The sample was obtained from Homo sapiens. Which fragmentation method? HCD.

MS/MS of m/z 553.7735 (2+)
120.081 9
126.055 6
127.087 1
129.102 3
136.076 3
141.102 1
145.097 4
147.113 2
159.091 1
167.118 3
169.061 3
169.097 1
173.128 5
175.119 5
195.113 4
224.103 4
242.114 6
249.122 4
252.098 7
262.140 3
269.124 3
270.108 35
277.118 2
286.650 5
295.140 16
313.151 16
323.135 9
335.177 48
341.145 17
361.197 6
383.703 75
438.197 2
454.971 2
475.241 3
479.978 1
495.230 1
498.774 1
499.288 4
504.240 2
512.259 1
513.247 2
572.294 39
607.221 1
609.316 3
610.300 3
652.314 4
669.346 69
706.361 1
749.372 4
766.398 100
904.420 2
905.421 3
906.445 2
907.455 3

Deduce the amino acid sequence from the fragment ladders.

From precursor m/z 553.7735 and charge 2+, the neutral mass comes to 1105.532 Da.

For the y series, read from the C-terminus and start from water plus a proton (19.018):
y1 175.119: +156.101 = R
y2 361.197: +186.078 = W
y3 475.241: +114.044 = N
y4 572.294: +97.053 = P
y5 669.346: +97.052 = P
y6 766.398: +97.052 = P
Delta (MH+ - last y): 340.14 = an unassigned stretch

The b-ion series, read from the N-terminus, with a start of 1.007 (one proton):
b? 169.061: +168.054 = an unassigned stretch
b? 270.108: +101.047 = T
b? 341.145: +71.037 = A
b? 438.197: +97.052 = P

Combined: [168.054]TAPPPNWR. These steps give only the mass of each gap.

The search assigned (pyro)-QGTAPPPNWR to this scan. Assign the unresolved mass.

The gap of 168.054 is (pyro)-QG, calculated 168.053.
The whole peptide comes to 1105.530 Da, against 1105.532 measured.

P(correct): 99%
Matched peaks: 141.102: int. AP-CO; 159.091: immonium W; 167.118: int. PP-CO; 169.061: b_2+; 169.097: int. AP; 175.119: y_1+; 195.113: int. PP; 242.114: a_3+; 252.098: b_3-H2O+; 270.108: b_3+; 313.151: a_4+; 323.135: b_4-H2O+; 335.177: y_5++; 341.145: b_4+; 361.197: y_2+; 383.703: y_6++; 438.197: b_5+; 475.241: y_3+; 572.294: y_4+; 652.314: y_5-NH3+; 669.346: y_5+; 749.372: y_6-NH3+; 766.398: y_6+